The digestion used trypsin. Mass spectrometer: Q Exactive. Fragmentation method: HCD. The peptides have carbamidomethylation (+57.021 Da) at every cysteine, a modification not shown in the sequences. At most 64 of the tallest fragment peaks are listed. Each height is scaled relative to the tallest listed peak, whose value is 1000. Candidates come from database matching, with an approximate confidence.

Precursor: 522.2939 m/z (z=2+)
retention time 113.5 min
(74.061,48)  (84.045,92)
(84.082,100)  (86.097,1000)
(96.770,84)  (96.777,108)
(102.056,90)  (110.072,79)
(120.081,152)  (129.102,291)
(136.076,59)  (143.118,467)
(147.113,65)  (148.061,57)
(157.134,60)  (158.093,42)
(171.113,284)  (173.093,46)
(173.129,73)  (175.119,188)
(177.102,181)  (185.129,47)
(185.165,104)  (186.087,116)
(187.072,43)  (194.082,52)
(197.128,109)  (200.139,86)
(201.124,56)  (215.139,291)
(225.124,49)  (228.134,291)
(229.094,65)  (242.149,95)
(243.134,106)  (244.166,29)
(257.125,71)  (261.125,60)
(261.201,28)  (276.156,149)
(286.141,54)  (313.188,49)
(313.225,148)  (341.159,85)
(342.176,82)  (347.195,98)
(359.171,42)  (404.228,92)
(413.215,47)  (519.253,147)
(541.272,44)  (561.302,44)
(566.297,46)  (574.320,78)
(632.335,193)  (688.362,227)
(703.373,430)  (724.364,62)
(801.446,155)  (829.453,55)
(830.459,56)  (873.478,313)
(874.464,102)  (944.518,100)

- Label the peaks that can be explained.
  - y(1), 175.12
- y(4), 404.23
- y(5), 519.25
- y(6), 632.34
- y(7), 703.37
- y(9), 873.48
- y(10), 944.52
- b(2), 171.11
- b(3), 228.13
- y(1)-17, 158.09
- a(2), 143.12
- a(3), 200.14
- int. IA-28, 157.13
- int. IA, 185.13
- int. DA, 187.07
- int. AGI, 242.15
- int. AGIA, 313.19
- immonium L/I, 86.10

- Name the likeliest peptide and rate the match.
  VAGIALDAASR (90%)

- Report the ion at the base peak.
  m/z: 86.097 | Ion: immonium L/I | Description: the immonium ion of leucine or isoleucine

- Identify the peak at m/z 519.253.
  The peak at m/z 519.253 belongs to y(5), i.e. the last 5 residues (DAASR), charge 1+.